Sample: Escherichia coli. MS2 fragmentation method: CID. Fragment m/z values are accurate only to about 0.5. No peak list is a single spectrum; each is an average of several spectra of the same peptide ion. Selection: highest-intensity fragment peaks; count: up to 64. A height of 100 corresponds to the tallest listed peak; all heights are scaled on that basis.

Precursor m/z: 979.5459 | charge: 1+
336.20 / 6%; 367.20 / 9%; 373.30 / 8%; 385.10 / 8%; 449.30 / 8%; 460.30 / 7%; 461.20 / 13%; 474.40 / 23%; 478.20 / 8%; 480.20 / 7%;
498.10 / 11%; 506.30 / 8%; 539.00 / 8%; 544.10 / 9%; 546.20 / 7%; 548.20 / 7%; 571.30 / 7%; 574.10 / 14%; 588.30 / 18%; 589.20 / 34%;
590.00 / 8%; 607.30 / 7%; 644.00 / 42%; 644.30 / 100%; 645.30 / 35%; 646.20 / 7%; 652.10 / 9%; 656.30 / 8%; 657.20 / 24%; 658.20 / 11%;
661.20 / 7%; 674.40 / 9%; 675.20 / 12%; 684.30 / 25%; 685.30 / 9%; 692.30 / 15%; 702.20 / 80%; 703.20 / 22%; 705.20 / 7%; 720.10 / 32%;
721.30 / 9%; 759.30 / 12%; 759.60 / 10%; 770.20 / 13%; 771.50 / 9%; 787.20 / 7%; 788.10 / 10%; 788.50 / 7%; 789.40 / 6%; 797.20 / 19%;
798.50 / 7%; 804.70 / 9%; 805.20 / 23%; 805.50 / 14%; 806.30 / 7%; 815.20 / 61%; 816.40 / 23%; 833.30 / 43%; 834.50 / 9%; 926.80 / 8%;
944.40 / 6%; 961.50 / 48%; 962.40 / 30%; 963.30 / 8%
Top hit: YGDGITLIK (confidence 0.99)
Modifications: none
Explained intensity: 45%
Source protein: Transcriptional regulatory protein RcsB (rcsB, P0DMC7)
Location: 64-72
Species: Escherichia coli
Labelled peaks: 644.30 (y6); 759.30 (y7); 720.10 (b7); 833.30 (b8); 589.20 (b6-H2O); 702.20 (b7-H2O); 815.20 (b8-H2O); 478.20 (a5); 692.30 (a7); 961.50 (p-H2O); 645.30 (y6 isotope); 703.20 (b7-H2O isotope)